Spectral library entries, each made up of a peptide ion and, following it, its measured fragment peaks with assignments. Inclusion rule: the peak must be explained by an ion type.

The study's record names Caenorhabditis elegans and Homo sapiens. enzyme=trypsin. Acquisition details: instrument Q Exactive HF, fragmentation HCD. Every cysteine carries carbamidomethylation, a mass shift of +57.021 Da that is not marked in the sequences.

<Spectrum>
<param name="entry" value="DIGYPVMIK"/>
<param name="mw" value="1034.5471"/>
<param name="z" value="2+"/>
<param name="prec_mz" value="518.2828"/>
<mz>201.12 86.10 587.36 328.17 136.08 229.12 197.13 147.11 391.24 807.45 286.14 129.10 169.13 72.08 318.14 260.20 84.08 130.09 417.21 441.25 294.18 88.04 217.14 245.13 360.19 261.13</mz>
<y>100 31 16 15 14 14 13 12 9 8 8 7 7 6 6 5 5 5 4 3 3 3 3 2 1 1</y>
<ann>"a2" "imm(L/I)" "y5" "int(PVM)" "imm(Y)" "b2" "int(PV)" "y1" "y3" "y7" "b3" "y1-H2O" "int(PV-CO)" "imm(V)" "int(GYP)" "y2" "imm(K-NH3)" "y1-NH3" "int(GYPV)" "int(PVMI)" "y5++" "a1" "int(MI-CO)" "int(MI)" "int(YPV)" "int(YP)"</ann>
</Spectrum>
Estimated confidence: very high

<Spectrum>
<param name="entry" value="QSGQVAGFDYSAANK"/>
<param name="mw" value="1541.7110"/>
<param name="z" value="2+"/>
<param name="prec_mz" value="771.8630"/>
<mz>273.12 384.15 147.11 129.10 1043.48 120.08 136.08 972.45 401.18 261.16 230.11 332.19 483.22 216.10 130.09 383.17 653.33 490.26 403.23 768.35 198.09 188.10 1142.55 762.85 255.11 199.07 212.10</mz>
<y>100 93 84 83 82 79 63 62 52 50 42 42 38 37 37 32 31 31 30 29 27 26 25 23 21 20 20</y>
<ann>"b3" "b4-NH3" "y1" "y1-H2O" "y10" "imm(F)" "imm(Y)" "y9" "b4" "y2" "int(SAA)" "y3" "b5-NH3" "b2" "y1-NH3" "b4-H2O" "y6" "y5" "y4" "y7" "b2-H2O" "a2" "y11" "prec-H2O++" "b3-H2O" "b2-NH3" "int(SAA-H2O)"</ann>
</Spectrum>
Estimated confidence: very high